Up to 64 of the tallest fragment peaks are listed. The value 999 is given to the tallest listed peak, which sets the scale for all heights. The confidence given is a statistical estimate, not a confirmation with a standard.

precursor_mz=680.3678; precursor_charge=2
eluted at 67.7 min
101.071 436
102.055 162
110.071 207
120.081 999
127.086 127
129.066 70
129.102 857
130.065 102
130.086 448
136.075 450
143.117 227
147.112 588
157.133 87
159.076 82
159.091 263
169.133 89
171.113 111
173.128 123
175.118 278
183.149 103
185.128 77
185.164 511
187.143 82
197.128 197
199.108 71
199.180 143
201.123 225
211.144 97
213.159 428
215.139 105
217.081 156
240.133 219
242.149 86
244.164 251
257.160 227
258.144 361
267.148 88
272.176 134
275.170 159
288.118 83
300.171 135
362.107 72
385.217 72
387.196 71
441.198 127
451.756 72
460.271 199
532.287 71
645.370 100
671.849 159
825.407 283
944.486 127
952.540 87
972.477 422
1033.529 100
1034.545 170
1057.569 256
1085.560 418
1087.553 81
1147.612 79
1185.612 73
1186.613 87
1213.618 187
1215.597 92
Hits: {"(pyro)-QITDIRDFLQK": "99%"}
Modified residues: cyclisation to pyroglutamate on the N-terminus; Matched intensity: 51%; Cleavages seen: 5 of 10; Source protein: 60S ribosomal protein L38 (PTTT1_LOCUS52155, A0A8J9T735); Residues: 4-14; Order not fixed by the main ion series: Q1-D4, I5-D7
Fragment assignments: {"immonium F": 120.08, "y1-H2O": 129.10, "y1": 147.11, "y1-NH3": 130.09, "immonium Q": 101.07, "b8": 972.48, "b9": 1085.56, "y2-NH3": 258.14, "b7": 825.41, "a9": 1057.57, "y2-H2O": 257.16, "y7²⁺": 460.27, "a2": 197.13, "b10": 1213.62, "y2": 275.17, "prec-NH3²⁺": 671.85, "b4": 441.20, "a8": 944.49, "internal-DIR": 385.22, "y7-NH3²⁺": 451.76, "internal-IRDF": 532.29}

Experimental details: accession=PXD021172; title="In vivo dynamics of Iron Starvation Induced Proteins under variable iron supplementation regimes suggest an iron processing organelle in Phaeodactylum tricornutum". The sample material stems from Phaeodactylum tricornutum. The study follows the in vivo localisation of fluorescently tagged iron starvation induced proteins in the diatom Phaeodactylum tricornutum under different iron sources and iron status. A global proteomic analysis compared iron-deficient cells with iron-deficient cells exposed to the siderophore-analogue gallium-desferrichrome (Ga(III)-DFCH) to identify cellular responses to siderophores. The digestion used trypsin. Which instrument? Q Exactive Plus.